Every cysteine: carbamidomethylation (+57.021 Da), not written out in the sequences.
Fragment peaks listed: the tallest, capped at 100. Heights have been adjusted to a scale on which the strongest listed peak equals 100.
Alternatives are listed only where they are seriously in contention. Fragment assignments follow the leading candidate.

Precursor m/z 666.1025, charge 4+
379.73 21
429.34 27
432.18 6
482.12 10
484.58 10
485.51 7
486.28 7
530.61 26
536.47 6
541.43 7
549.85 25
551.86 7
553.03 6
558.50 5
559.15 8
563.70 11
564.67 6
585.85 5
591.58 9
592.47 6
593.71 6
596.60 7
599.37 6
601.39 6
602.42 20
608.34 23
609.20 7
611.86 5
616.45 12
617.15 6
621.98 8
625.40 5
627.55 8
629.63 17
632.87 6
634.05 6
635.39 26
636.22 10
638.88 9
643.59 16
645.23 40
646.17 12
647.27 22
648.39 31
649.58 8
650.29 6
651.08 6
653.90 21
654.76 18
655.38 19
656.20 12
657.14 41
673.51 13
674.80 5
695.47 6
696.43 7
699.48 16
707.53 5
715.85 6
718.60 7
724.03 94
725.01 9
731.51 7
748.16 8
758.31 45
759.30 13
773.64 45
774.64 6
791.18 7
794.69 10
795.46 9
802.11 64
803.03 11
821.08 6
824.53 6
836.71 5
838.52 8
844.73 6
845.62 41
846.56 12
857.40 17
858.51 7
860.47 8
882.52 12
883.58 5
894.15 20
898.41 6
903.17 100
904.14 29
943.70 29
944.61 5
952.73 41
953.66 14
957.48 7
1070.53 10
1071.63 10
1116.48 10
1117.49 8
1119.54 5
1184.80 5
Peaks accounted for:
379.73  b6 2+
429.34  b7 2+
482.12  b4
602.42  y6
608.34  b11 2+
645.23  b5
646.17  b5 iso1
673.51  y12 2+
699.48  y7
724.03  y13 2+
758.31  b6
759.30  b6 iso1
773.64  y14 2+
802.11  y15 2+
845.62  y16 2+
857.40  b7
858.51  b7 iso1
903.17  y17 2+
952.73  y18 2+
1116.48  b10
1117.49  b10 iso1
Likeliest peptide: HSEQYLVDSGVTYTLIRPGGLLDK
P(correct): 0.99
Theoretical neutral mass: 2660.3810 Da
Precursor error: -0.0 ppm
Protein: NAD(P)-binding domain-containing protein (KP509_09G003700, A0A8T2TXJ9)

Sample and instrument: Taxonomy: Ceratopteris richardii. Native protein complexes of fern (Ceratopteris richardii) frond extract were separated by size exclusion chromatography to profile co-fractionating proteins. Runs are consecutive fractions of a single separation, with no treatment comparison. Conditions of this sample: run type: fraction series; material: frond extract; extract: native extract, size exclusion chromatography. Protein digestion was performed with trypsin. For these measurements the instrument was Orbitrap Fusion. The fragment scans are low resolution (about ±0.5 m/z).